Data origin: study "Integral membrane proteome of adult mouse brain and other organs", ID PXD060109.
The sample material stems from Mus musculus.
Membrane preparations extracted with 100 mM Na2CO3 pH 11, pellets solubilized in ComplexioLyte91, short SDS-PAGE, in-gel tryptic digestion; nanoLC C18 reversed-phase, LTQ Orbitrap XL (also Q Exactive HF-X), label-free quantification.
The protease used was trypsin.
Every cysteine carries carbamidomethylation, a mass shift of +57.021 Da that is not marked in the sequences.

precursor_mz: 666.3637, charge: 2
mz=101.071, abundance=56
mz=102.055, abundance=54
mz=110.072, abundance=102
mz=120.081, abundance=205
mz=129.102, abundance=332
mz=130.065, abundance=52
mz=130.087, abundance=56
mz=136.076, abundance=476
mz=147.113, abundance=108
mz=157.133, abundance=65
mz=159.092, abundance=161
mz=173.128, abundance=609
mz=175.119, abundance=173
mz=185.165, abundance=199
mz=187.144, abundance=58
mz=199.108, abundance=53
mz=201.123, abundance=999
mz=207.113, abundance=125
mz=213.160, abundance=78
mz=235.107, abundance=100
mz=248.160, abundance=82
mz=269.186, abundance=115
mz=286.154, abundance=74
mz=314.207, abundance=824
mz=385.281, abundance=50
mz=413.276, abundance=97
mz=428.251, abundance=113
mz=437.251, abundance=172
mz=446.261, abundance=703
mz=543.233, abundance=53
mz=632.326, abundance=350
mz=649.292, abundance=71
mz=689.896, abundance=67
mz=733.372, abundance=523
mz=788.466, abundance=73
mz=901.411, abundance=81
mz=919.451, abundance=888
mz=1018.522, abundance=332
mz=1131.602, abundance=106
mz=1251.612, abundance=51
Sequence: SLLVWTGEPTTK
Estimated probability: 99%
Modifications: none; Formula: C61H98N14O19; Monoisotopic mass: 1330.7133 Da; Error: -0.3 ppm; Intensity explained: 76%; Organism: Mus musculus; Neutral mass: 1330.713 Da; Stretches of unproven order: S1-L2, G7-E8, P9-T10
Annotation:
  201.123 b2
  919.451 y8
  314.207 b3
  446.261 y4
  173.128 a2
  733.372 y7
  632.326 y6
  129.102 y1-H2O
  1018.522 y9
  185.165 int LV-CO
  159.092 immonium W
  428.251 y4-H2O
  147.113 y1
  1131.602 y10
  413.276 b4
  248.160 y2
  213.160 int LV
  286.154 int VW
  130.087 y1-NH3
  102.055 immonium E
  199.108 int PT
  385.281 a4